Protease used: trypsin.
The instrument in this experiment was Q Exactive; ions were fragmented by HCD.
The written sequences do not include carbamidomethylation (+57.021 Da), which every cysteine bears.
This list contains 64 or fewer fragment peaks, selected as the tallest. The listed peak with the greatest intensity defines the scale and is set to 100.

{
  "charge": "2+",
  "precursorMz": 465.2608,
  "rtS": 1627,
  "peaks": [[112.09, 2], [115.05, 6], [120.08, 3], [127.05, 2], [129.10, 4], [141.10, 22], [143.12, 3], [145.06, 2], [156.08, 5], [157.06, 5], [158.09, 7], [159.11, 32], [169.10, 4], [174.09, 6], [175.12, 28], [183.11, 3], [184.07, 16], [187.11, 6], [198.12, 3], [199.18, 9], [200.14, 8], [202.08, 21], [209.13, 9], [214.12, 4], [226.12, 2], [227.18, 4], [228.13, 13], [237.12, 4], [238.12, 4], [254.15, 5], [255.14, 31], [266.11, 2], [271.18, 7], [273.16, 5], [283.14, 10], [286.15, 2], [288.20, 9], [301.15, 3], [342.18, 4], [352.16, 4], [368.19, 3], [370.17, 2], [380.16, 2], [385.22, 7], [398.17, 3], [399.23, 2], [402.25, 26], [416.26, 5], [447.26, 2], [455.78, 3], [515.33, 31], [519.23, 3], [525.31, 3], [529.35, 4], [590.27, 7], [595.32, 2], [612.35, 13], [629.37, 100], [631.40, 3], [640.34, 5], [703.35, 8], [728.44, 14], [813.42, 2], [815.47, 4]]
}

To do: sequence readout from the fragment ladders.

With m/z 465.2608 and charge 2+, the precursor has a neutral mass of 928.507 Da.

y series read C-terminus first; origin at water plus a proton (19.018):
y1 175.12: +156.10 = R
y2 288.20: +113.08 = L/I
y3 402.25: +114.05 = N
y4 515.33: +113.08 = L/I
y5 629.37: +114.04 = N
y6 728.44: +99.07 = V
y7 815.47: +87.03 = S
From the last y ion to the intact peptide (MH+): 114.04 = possibly N, or G + G

b series, read from the N-terminus, beginning at a proton (1.007):
b 115.05: +114.04 = possibly N, or G + G
b 202.08: +87.03 = S
b 301.15: +99.07 = V

These singly charged ions give only part of the sequence: {114.04}SVNLNLR. I and L are not distinguished.

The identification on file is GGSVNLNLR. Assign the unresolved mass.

114.04 Da is GG, whose residues add up to 114.043.
Calculated mass 928.509 Da; observed 928.507 Da.

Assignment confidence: confident
Explained peaks: 112.09 [Imm-R-NH3]; 115.05 [b2]; 127.05 [int. GS-H2O]; 145.06 [int. GS]; 158.09 [y1-NH3]; 159.11 [int. SV-CO]; 169.10 [int. SV-H2O]; 174.09 [a3]; 175.12 [y1]; 184.07 [b3-H2O]; 187.11 [int. SV]; 200.14 [int. NL-CO]; 202.08 [b3]; 214.12 [int. VN]; 228.13 [int. NL]; 271.18 [y2-NH3]; 273.16 [a4]; 283.14 [b4-H2O]; 288.20 [y2]; 301.15 [b4]; 342.18 [int. NLN]; 385.22 [y3-NH3]; 398.17 [b5-NH3]; 399.23 [y7-H2O 2+]; 402.25 [y3]; 515.33 [y4]; 612.35 [y5-NH3]; 629.37 [y5]; 728.44 [y6]; 815.47 [y7]